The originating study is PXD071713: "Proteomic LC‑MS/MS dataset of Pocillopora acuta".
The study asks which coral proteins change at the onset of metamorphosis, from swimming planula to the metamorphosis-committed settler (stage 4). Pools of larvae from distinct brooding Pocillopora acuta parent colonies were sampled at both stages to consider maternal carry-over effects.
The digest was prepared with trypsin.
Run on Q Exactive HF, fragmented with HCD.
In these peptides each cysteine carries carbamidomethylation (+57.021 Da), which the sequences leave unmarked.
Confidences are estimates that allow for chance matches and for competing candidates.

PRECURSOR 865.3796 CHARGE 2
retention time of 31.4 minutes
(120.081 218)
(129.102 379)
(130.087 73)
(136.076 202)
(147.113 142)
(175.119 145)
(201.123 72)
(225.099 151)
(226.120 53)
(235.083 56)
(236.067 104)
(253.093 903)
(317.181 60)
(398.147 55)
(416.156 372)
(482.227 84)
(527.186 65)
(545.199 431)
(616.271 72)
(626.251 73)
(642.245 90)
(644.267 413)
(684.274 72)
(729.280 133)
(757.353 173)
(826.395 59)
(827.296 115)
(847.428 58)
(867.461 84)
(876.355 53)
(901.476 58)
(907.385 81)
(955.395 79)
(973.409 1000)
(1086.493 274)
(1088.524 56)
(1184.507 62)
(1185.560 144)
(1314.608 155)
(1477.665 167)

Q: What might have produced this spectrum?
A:
- DHYEVIPFSCGYDK	99%

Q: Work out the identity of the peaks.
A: 147.113 -> y1; 482.227 -> y4; 729.280 -> y6; 876.355 -> y7; 973.409 -> y8; 1086.493 -> y9; 1185.560 -> y10; 1314.608 -> y11; 1477.665 -> y12; 253.093 -> b2; 416.156 -> b3; 545.199 -> b4; 644.267 -> b5; 757.353 -> b6; 129.102 -> y1-H2O; 130.087 -> y1-NH3; 955.395 -> y8-H2O; 235.083 -> b2-H2O; 398.147 -> b3-H2O; 527.186 -> b4-H2O; 626.251 -> b5-H2O; 225.099 -> a2; 616.271 -> a5; 120.081 -> imm(F); 136.076 -> imm(Y)

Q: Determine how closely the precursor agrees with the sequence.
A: Error -0.4 ppm vs. calculated m/z 865.3800.

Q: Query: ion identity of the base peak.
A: Identity of m/z 973.409: y8 - the last 8 residues (PFSCGYDK), charge 1+.